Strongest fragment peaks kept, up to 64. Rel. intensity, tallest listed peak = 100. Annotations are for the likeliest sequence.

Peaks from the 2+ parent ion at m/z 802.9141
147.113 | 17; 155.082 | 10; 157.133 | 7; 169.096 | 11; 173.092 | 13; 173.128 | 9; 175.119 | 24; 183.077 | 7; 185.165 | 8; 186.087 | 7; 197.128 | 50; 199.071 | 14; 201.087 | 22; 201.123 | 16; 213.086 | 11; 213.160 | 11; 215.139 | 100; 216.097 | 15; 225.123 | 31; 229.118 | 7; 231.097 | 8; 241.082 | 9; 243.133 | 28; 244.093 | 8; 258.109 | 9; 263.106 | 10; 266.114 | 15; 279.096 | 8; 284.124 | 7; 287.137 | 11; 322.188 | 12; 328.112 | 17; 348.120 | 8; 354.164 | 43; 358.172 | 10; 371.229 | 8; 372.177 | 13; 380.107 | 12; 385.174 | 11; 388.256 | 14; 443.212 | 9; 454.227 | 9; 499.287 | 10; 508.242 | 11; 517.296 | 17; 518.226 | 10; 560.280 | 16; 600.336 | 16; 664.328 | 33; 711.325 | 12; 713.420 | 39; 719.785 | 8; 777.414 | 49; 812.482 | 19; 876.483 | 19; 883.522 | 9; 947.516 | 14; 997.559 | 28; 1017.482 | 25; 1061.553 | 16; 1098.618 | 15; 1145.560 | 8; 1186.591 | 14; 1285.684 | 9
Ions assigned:
- y1 +K, 147.113
- y3 +QI, 388.256
- y4 +E, 517.296
- y5 +M(+15.99), 664.328
- y6 +L, 777.414
- y7 +V, 876.483
- y8 +A, 947.516
- y9 +N, 1061.553
- b2 +EI, 243.133
- b3 +E, 372.177
- b4 +A, 443.212
- y3-NH3, 371.229
- y4-H2O, 499.287
- y5-CH4SO, 600.336
- y6-CH4SO, 713.420
- y7-CH4SO, 812.482
- y8-CH4SO, 883.522
- y9-CH4SO, 997.559
- y10-CH4SO, 1098.618
- b2-H2O, 225.123
- b3-H2O, 354.164
- b7-H2O, 711.325
- a2, 215.139
- int AT-H2O, 155.082
- int AT, 173.092
- int EA-H2O, 183.077
- int VL-CO, 185.165
- int NA, 186.087
- int EA, 201.087
- int VL, 213.160
- int TN, 216.097
- int EQ, 258.109
- int ATN, 287.137
- int ATNA, 358.172
- int LM(+15.99)EQ, 518.226
Suggested sequence: EIEATNAVLM(+15.99)EQIK
Match confidence: high, 99%
Not ruled out: nothing close
Modified residues: oxidation on M10 | Chemical formula: C68H117N17O25S | Calculated monoisotopic mass: 1603.8127 Da | Precursor error: +0.6 ppm | Explained intensity: 65% | Backbone bonds with an ion: 11 of 13 | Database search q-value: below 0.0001

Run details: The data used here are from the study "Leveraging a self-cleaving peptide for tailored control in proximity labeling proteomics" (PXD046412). The sample was sourced from Homo sapiens. The study tests a T2A self-cleaving peptide and a non-cleavable mutant as matched controls for TurboID proximity labeling, so that the protein of interest is present in both experimental and control setups. It is applied to find interactors of the glucocorticoid receptor and the SARS-CoV-2 nucleocapsid and NSP7 proteins in doxycycline-inducible human cells. Recorded for this sample: material: cells; extract: streptavidin pull-down of biotinylated proteins. Digestion of the proteins employed trypsin. Acquisition instrument: Q Exactive HF. The software merged each recognised isotope cluster into one peak at charge 1.